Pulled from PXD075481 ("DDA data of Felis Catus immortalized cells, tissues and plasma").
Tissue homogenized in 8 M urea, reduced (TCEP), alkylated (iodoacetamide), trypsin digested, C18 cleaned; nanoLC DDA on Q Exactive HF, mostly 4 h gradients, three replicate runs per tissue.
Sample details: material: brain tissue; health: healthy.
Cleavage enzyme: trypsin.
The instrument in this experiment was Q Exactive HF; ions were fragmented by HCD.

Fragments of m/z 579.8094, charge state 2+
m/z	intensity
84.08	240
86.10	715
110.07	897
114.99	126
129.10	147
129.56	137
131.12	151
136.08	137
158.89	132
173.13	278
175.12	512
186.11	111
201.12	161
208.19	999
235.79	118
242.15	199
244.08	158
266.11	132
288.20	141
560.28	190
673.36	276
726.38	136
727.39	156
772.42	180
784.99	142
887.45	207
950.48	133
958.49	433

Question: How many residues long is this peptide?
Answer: 11 residues long.

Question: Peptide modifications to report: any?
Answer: None to report.

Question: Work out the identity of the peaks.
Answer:
- 86.10: Imm-L/I
- 175.12: y(1)
- 958.49: y(9)
- 173.13: a(2)
- 673.36: y(6)
- 887.45: y(8)
- 560.28: y(5)
- 772.42: y(7)
- 201.12: b(2)

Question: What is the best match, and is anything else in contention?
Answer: VTADVINAAER (99%)

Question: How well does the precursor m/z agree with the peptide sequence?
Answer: The deviation from the calculated m/z of 579.8093 is +0.2 ppm.